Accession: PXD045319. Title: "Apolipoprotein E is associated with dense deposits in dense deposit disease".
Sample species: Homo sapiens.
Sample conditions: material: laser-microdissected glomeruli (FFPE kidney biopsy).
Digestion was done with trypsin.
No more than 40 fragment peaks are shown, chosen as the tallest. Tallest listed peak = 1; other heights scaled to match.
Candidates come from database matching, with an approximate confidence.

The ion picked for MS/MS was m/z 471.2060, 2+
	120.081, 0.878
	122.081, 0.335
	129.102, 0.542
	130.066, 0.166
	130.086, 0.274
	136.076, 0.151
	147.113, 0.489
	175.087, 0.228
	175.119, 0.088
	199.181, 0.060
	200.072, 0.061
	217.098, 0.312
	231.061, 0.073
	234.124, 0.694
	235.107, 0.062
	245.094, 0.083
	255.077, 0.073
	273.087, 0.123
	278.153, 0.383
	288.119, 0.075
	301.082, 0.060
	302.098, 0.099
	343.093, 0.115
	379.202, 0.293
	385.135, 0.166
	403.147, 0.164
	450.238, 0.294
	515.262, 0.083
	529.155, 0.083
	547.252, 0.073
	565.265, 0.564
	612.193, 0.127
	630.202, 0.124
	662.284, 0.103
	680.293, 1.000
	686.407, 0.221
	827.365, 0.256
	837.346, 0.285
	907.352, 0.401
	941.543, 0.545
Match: NFDDATMK
How sure: 99%
PTMs: none; Formula: C39H60N10O15S; Calculated mass: 940.3960 Da; Intensity explained: 62%; Protein match: Calponin-2 (CNN2, Q99439); Residues: 153-160; Residues the ladder does not order: none
Fragment matches: 120.081 is immonium F; 129.102 is y1-H2O; 130.086 is y1-NH3; 147.113 is y1; 231.061 is internal-DD; 234.124 is a2; 245.094 is b2-NH3; 278.153 is y2; 288.119 is internal-DAT; 302.098 is internal-DDA; 379.202 is y3; 403.147 is internal-DDAT; 450.238 is y4; 547.252 is y5-H2O; 565.265 is y5; 662.284 is y6-H2O; 680.293 is y6; 827.365 is y7